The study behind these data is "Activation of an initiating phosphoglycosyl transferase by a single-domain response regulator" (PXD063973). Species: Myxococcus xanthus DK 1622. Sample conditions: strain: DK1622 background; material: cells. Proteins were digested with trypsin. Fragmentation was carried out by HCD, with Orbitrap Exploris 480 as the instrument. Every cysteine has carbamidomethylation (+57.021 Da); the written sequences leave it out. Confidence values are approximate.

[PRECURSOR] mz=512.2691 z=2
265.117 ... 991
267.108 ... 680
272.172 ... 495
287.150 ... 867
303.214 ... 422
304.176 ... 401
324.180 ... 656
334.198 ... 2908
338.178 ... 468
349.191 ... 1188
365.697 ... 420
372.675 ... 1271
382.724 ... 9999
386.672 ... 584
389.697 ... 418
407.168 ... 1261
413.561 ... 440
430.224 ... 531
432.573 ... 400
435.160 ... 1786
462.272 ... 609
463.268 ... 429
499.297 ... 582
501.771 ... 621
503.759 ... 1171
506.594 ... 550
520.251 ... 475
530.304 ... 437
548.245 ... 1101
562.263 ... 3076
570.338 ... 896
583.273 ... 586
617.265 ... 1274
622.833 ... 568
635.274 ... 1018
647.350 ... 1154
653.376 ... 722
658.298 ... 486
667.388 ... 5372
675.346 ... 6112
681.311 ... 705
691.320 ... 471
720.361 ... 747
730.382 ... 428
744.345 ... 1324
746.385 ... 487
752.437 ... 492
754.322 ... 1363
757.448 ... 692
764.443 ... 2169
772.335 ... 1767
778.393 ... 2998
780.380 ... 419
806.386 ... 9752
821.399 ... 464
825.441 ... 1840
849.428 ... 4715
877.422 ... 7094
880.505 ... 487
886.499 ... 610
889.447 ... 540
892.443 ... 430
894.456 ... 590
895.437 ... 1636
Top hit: FREELMAK (98%)
Mass error: +1.7 ppm; Bonds covered: 5 of 7; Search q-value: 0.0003; Protein match: ATP synthase subunit b (atpF, Q1DF98); Location: 99-106; Species: Myxococcus xanthus
Peaks accounted for: 287.150 -> b2-17; 304.176 -> b2; 338.178 -> b5(2+); 349.191 -> y3; 430.224 -> y7-17(2+); 462.272 -> y4; 503.759 -> precursor-17(2+); 562.263 -> b4; 647.350 -> a5; 675.346 -> b5; 720.361 -> y6; 778.393 -> a6; 806.386 -> b6; 849.428 -> a7; 877.422 -> b7